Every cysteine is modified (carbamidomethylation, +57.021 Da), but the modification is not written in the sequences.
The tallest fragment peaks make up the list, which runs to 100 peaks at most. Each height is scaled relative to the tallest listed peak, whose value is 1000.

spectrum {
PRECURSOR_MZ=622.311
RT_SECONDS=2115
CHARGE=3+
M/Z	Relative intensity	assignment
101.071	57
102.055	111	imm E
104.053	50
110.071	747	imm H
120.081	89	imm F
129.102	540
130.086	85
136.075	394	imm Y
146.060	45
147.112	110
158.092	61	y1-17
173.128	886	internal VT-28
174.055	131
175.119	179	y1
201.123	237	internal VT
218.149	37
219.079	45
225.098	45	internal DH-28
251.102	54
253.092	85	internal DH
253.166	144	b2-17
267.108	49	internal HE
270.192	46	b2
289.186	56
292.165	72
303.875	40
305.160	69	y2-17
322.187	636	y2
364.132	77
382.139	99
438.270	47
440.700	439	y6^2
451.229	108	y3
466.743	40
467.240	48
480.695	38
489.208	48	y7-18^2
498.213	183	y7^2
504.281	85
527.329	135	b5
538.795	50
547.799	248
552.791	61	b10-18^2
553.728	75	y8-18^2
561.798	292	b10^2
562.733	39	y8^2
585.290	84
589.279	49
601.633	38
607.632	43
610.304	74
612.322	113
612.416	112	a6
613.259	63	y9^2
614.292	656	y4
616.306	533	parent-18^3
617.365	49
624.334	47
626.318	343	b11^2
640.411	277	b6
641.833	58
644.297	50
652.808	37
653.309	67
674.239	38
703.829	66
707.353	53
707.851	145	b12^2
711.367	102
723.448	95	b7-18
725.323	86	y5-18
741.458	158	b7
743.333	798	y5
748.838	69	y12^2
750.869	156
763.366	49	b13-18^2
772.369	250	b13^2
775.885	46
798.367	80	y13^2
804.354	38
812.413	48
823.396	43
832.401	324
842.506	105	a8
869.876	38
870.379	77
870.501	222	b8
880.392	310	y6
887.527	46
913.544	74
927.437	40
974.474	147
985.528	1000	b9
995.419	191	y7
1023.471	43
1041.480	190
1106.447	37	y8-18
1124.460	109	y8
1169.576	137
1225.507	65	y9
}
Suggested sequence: LRVTGLTEDHEYEFR
Confidence: 0.99
PTMs: none
Molecular formula: C82H125N23O27
Share of listed intensity explained: 71%
Bonds covered: 12 of 14
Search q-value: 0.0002
Protein: Titin (TTN, Q8WZ42)
Protein positions: 24805-24819
Protein's organism: Homo sapiens
Precursor neutral mass: 1863.911 Da
Order not fixed by the main ion series: L1-R2, T4-G5

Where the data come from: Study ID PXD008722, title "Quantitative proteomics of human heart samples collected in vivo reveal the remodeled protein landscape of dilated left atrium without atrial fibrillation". Sample source (organism): Homo sapiens. Conditions of this sample: material: right atrium biopsy; clinical group: mitral valve regurgitation; fraction: 11. Protease: trypsin. The instrument in this experiment was Q Exactive; ions were fragmented by HCD.